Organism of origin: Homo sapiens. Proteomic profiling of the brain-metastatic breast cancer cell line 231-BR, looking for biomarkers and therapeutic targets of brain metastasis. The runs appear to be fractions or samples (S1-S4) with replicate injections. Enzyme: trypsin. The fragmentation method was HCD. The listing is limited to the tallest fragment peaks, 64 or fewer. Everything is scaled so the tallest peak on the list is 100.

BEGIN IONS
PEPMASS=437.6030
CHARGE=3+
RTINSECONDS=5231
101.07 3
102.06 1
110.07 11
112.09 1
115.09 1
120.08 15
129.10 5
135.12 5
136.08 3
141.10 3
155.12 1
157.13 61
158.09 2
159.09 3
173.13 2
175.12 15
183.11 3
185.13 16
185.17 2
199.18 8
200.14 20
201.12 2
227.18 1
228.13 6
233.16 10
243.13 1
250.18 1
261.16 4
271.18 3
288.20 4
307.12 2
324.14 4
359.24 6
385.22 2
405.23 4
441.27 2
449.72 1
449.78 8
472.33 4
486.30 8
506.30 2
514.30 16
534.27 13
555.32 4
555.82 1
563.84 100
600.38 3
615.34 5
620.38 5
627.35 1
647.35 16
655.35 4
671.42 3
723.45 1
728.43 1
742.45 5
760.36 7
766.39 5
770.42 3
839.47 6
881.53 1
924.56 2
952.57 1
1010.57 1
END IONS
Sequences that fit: {"AIVERAAQLAIR": "99%"}
Modifications: none
Elemental formula: C57H103N19O16
Precursor mass error: +3.2 ppm
Source protein: Large ribosomal subunit protein eL32 (RPL32, P62910)
Residues: 110-121
Residues the ladder does not order: none
What each peak is: 175.12 (y1) | 288.20 (y2) | 359.24 (y3) | 472.33 (y4) | 600.38 (y5) | 671.42 (y6) | 742.45 (y7) | 449.78 (y8 2+) | 514.30 (y9 2+) | 563.84 (y10 2+) | 620.38 (y11 2+) | 185.13 (b2) | 839.47 (b8) | 952.57 (b9) | 158.09 (y1-NH3) | 271.18 (y2-NH3) | 881.53 (y8-NH3) | 441.27 (y8-NH3 2+) | 1010.57 (y9-NH3) | 555.32 (y10-NH3 2+) | 157.13 (a2) | 385.22 (int VER) | 101.07 (immonium Q) | 102.06 (immonium E) | 112.09 (immonium R-NH3)